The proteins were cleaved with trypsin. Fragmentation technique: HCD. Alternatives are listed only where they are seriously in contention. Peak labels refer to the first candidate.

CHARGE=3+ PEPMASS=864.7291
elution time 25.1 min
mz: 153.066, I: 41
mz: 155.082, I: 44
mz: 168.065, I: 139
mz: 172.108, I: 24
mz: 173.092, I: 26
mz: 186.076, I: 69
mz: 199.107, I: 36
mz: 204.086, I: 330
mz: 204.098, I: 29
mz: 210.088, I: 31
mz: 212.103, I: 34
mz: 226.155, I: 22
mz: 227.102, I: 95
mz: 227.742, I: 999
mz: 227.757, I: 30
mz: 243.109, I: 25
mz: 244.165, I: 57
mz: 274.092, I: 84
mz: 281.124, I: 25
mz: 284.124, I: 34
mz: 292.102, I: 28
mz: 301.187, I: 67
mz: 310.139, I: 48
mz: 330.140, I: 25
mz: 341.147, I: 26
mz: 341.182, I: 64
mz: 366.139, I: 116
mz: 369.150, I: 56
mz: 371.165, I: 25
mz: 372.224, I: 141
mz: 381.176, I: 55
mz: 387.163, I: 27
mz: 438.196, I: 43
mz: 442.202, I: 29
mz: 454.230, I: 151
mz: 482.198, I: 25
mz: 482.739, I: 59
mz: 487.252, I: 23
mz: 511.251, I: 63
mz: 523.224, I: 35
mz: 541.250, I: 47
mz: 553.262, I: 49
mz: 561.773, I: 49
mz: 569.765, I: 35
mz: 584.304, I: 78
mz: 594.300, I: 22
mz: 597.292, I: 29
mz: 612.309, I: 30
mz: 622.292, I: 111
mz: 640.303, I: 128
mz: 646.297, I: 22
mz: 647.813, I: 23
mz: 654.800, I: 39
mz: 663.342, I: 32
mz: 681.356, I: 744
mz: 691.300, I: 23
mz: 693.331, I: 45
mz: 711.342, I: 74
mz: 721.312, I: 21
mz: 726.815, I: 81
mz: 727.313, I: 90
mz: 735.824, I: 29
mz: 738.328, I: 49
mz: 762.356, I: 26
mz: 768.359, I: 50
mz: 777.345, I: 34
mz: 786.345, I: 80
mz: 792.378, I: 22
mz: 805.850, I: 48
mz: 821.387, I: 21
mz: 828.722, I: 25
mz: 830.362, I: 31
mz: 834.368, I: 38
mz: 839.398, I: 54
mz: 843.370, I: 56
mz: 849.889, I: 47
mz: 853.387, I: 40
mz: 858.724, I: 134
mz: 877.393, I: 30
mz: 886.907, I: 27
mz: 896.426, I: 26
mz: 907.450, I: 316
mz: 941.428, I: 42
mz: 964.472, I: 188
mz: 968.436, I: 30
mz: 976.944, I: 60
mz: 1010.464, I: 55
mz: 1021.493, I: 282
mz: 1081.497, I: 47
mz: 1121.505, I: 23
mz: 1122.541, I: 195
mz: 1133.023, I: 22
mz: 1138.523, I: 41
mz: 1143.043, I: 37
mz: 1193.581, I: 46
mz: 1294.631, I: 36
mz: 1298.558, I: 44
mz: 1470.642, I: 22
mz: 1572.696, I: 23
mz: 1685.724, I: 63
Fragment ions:
| m/z | ion |
|---|---|
| 244.165 | y2 |
| 301.187 | y3 |
| 372.224 | y4 |
| 487.252 | y5 |
| 584.304 | y6 |
| 681.356 | y7 |
| 341.182 | y7²⁺ |
| 907.450 | y9 |
| 454.230 | y9²⁺ |
| 964.472 | y10 |
| 482.739 | y10²⁺ |
| 1021.493 | y11 |
| 511.251 | y11²⁺ |
| 1122.541 | y12 |
| 561.773 | y12²⁺ |
| 1193.581 | y13 |
| 597.292 | y13²⁺ |
| 1294.631 | y14 |
| 647.813 | y14²⁺ |
| 877.393 | y19²⁺ |
| 941.428 | y21²⁺ |
| 976.944 | y22²⁺ |
| 243.109 | b4 |
| 330.140 | b5 |
| 387.163 | b6 |
| 640.303 | b9 |
| 711.342 | b10 |
| 768.359 | b11 |
| 839.398 | b12 |
| 896.426 | b13 |
| 1010.464 | b14 |
| 1081.497 | b15 |
| 1138.523 | b16 |
| 1298.558 | b17 |
| 1470.642 | b19 |
| 1685.724 | b22 |
| 226.155 | y2-H2O |
| 663.342 | y7-H2O |
| 553.262 | y12-NH3²⁺ |
| 968.436 | y22-NH3²⁺ |
| 369.150 | b6-H2O |
| 523.224 | b8-H2O |
| 622.292 | b9-H2O |
| 693.331 | b10-H2O |
| 821.387 | b12-H2O |
| 1121.505 | b16-NH3 |
| 612.309 | a9 |
| 858.724 | p-H2O³⁺ |
| 155.082 | GP internal |
| 173.092 | TA internal |
| 199.107 | PE-CO internal |
| 212.103 | GPG internal |
| 227.102 | PE internal |
| 284.124 | GPE internal |
| 310.139 | PPD internal |
| 341.147 | GGPE internal |
| 381.176 | GPEP internal |
| 438.196 | PPDAG internal |
First choice: AGGGSGPGVAGAGNAGC[+57.0215]TATGGPEPPDAGPK
Estimated confidence: 99%
Modified residues: carbamidomethylation on C17
Theoretical neutral mass: 2591.1670 Da
Matched intensity: 59%
Measured neutral mass: 2591.165 Da
Termini: one end was not made by the enzyme
Residues whose order the peaks leave open: A1-G4, P7-V9, P23-E24, P30-K31